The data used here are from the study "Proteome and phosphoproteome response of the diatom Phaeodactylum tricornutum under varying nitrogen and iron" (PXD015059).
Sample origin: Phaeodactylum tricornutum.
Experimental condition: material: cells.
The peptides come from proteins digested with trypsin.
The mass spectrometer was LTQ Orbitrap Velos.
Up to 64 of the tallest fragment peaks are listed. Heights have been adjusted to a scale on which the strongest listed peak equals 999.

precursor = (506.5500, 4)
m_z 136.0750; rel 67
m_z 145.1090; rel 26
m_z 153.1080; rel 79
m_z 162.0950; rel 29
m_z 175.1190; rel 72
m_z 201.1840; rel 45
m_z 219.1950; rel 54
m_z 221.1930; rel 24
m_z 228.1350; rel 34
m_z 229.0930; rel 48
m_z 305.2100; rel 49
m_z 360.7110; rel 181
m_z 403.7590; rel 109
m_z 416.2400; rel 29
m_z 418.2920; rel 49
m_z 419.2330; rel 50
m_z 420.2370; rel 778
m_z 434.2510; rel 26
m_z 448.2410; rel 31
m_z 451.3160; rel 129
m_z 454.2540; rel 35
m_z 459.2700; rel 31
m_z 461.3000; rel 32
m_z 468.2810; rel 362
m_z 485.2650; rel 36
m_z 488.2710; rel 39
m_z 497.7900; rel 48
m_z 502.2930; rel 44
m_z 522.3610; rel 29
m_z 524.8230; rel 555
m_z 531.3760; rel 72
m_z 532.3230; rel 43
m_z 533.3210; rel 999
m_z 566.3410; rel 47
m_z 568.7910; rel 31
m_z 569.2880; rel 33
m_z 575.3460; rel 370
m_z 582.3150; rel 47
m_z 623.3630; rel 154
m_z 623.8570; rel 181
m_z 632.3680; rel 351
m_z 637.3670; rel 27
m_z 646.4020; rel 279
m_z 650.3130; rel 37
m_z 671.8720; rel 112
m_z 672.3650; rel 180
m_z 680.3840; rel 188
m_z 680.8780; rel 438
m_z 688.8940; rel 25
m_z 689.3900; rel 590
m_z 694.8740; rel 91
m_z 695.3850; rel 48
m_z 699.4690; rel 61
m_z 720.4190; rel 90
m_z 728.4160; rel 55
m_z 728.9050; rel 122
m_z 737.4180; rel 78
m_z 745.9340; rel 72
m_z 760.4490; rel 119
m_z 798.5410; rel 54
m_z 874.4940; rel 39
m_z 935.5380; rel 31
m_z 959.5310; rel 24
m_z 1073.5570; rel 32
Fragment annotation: 175.1190 (y(1)), 403.7590 (y(4)²⁺), 468.2810 (y(5)²⁺), 524.8230 (y(6)²⁺), 575.3460 (y(7)²⁺), 632.3680 (y(8)²⁺), 689.3900 (y(9)²⁺), 745.9340 (y(10)²⁺), 420.2370 (b(1)), 533.3210 (b(2)), 646.4020 (b(3)), 760.4490 (b(4)), 874.4940 (b(5)), 459.2700 (y(5)-H2O²⁺), 566.3410 (y(7)-H2O²⁺), 623.3630 (y(8)-H2O²⁺), 623.8570 (y(8)-NH3²⁺), 680.3840 (y(9)-H2O²⁺), 680.8780 (y(9)-NH3²⁺), 737.4180 (y(10)-NH3²⁺), 502.2930 (prec-NH3⁴⁺), 228.1350 (internal-LN), 229.0930 (internal-NN), 305.2100 (cleaved tag)
Match: [iTRAQ8plex]-DILNNTLEQAK[iTRAQ8plex]R
Conf.: secure, 99%
Modifications: an iTRAQ 8-plex tag on the N-terminus and an iTRAQ 8-plex tag on K11; Theoretical neutral mass: 2022.1683 Da; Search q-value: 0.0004; Source protein: MSP domain-containing protein (PTTT1_LOCUS19357, A0A8J9S404); Protein positions: 168-179; Species: Phaeodactylum tricornutum; Precursor neutral mass: 2022.171 Da